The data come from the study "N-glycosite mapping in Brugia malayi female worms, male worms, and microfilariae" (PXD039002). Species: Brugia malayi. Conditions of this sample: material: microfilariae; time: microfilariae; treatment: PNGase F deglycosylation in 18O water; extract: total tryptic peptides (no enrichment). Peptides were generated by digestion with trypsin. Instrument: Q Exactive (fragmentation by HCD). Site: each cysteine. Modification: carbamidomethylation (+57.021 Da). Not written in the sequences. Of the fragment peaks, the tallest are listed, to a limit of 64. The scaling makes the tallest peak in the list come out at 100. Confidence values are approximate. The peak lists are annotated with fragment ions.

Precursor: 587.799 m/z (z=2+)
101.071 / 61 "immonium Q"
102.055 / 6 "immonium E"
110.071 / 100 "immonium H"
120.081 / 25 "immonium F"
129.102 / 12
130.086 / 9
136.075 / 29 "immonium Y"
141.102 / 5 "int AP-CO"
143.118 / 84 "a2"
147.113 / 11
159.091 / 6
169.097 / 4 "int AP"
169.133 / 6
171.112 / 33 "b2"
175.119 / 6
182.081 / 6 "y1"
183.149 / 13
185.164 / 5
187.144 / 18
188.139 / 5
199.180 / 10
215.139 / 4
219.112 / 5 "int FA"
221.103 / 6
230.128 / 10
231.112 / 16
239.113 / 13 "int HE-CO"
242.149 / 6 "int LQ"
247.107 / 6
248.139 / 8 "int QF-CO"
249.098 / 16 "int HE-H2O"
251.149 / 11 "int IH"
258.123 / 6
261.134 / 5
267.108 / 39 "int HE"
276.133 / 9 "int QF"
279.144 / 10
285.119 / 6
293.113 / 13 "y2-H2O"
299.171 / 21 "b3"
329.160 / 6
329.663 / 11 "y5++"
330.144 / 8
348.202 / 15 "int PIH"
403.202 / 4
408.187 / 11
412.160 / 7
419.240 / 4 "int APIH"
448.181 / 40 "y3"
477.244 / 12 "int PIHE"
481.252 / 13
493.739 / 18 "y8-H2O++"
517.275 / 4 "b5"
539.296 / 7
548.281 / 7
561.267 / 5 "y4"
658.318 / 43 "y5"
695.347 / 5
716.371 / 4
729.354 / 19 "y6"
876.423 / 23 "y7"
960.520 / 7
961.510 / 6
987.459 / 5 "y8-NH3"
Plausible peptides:
  GLQFAPIHEY | 0.99
Mods: none; Elemental formula: C56H79N13O15; Bonds covered: 7 of 9; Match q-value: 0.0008; Neutral mass: 1173.583 Da